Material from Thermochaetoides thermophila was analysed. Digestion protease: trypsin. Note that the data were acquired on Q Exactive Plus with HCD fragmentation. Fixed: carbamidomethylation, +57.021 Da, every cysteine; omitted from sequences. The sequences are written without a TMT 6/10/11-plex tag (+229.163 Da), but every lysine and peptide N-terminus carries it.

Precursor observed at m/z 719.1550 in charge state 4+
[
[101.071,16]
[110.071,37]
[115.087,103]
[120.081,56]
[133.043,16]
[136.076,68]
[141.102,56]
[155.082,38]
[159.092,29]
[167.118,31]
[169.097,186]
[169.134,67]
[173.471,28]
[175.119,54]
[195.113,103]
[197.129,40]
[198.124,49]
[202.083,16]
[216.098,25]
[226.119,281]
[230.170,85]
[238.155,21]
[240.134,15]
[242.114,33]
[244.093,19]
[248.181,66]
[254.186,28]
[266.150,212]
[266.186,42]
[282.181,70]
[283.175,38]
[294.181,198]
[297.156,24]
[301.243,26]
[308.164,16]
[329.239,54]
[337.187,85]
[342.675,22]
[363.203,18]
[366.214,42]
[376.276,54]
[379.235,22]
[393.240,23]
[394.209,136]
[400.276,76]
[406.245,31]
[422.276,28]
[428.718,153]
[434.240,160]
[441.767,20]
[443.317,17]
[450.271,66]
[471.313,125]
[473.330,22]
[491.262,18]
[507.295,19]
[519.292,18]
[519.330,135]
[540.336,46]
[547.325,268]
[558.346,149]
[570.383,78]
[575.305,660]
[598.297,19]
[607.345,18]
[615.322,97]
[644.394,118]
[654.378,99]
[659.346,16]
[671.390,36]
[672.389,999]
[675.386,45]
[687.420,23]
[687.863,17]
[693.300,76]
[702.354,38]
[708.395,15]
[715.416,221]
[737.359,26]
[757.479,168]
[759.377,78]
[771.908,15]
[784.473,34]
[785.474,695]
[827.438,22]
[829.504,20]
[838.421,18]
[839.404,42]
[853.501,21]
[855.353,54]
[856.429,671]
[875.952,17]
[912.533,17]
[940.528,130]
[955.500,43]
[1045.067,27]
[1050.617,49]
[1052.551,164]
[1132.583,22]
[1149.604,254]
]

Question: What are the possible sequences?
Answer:
1. VAASNIPPAPAIPAPQPPVPGSPSQQR (confidence 99%)

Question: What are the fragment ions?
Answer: 101.071 [immonium Q] | 141.102 [internal-PA-CO] | 155.082 [internal-PG] | 167.118 [internal-PP-CO] | 169.097 [internal-PA] | 169.134 [internal-PV-CO] | 175.119 [y1] | 195.113 [internal-PP] | 197.129 [internal-PV] | 198.124 [internal-PQ-CO] | 202.083 [internal-SN] | 216.098 [internal-SQ] | 226.119 [internal-PQ] | 230.170 [cleaved tag] | 240.134 [internal-APA] | 242.114 [internal-PGS] | 266.150 [internal-PPA] | 282.181 [internal-PAI] | 294.181 [internal-PPV] | 297.156 [internal-APQ] | 301.243 [a1] | 308.164 [y5^2] | 329.239 [b1] | 337.187 [internal-PAPA] | 342.675 [y6-H2O^2] | 363.203 [internal-PPAP] | 379.235 [internal-IPPA] | 394.209 [internal-PAPQ] | 400.276 [b2] | 428.718 [y8^2] | 434.240 [internal-PPAPA] | 443.317 [a3] | 450.271 [internal-PAPAI] | 471.313 [b3] | 491.262 [internal-PAPQP] | 519.292 [internal-PQPPV] | 540.336 [b4-H2O] | 547.325 [internal-PPAPAI] | 558.346 [b4] | 575.305 [y11^2] | 598.297 [y5-NH3] | 615.322 [y5] | 644.394 [a5] | 654.378 [b5-H2O] | 672.389 [b5] | 687.863 [y13^2] | 702.354 [y6] | 757.479 [a6] | 759.377 [y7] | 771.908 [y15^2] | 785.474 [b6] | 838.421 [y8-H2O] | 839.404 [y8-NH3] | 856.429 [y8] | 955.500 [y9] | 1045.067 [y21^2] | 1050.617 [b9] | 1052.551 [y10] | 1132.583 [y11-NH3] | 1149.604 [y11]

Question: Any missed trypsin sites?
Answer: Zero missed sites.